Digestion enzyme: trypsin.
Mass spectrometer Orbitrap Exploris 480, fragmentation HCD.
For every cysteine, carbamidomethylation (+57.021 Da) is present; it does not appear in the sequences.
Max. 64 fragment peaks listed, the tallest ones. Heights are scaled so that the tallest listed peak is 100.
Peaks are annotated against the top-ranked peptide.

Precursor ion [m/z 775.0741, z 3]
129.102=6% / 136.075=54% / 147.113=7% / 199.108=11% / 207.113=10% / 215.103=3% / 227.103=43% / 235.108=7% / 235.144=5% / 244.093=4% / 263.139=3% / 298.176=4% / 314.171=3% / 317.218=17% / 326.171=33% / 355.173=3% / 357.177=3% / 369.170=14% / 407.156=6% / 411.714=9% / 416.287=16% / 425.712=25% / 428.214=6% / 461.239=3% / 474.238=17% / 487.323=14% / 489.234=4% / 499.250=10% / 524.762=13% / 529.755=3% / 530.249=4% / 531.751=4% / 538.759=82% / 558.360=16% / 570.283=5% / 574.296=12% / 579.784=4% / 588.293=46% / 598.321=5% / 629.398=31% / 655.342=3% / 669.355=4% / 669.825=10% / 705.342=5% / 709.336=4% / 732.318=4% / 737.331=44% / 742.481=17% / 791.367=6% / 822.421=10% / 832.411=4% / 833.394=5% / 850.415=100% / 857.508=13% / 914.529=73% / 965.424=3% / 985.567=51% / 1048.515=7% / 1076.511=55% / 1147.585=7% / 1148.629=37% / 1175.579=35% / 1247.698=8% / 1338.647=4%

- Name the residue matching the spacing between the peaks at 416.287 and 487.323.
  That is a gap of 71.036, so it matches alanine (A) (residue mass 71.037).

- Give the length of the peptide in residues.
  22 residues in total.

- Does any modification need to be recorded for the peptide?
  No, there is none to report.

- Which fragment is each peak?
  147.113  y1 +K
317.218  y3 +GL
416.287  y4 +V
487.323  y5 +A
558.360  y6 +A
629.398  y7 +A
742.481  y8 +I
857.508  y9 +D
914.529  y10 +G
985.567  y11 +A
1148.629  y12 +Y
1247.698  y13 +V
737.331  b6
369.170  b6^2+
850.415  b7 +I
425.712  b7^2+
474.238  b8^2+ +P
1076.511  b9 +E
538.759  b9^2+
1175.579  b10 +V
588.293  b10^2+
1338.647  b11 +Y
669.825  b11^2+
705.342  b12^2+ +A
791.367  b14^2+ +GD
129.102  y1-18
461.239  b4-18
832.411  b7-18
833.394  b7-17
529.755  b9-18^2+
530.249  b9-17^2+
579.784  b10-17^2+
709.336  a6
822.421  a7
1048.515  a9
1147.585  a10
199.108  PE-28 internal
207.113  YA-28 internal
227.103  PE internal
235.108  YA internal
235.144  VY-28 internal
244.093  AGD internal
263.139  VY internal
326.171  PEV internal
357.177  AGDI internal
407.156  YAGD internal
489.234  PEVY internal
136.075  Y immonium

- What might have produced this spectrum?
  ANHREEIPEVYAGDIAAAVGLK
Probability correct: 0.99

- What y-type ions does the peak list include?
  y1, y3, y4, y5, y6, y7, y8, y9, y10, y11, y12 and y13.

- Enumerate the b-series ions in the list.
  b6, b7, b8, b9, b10, b11, b12 and b14.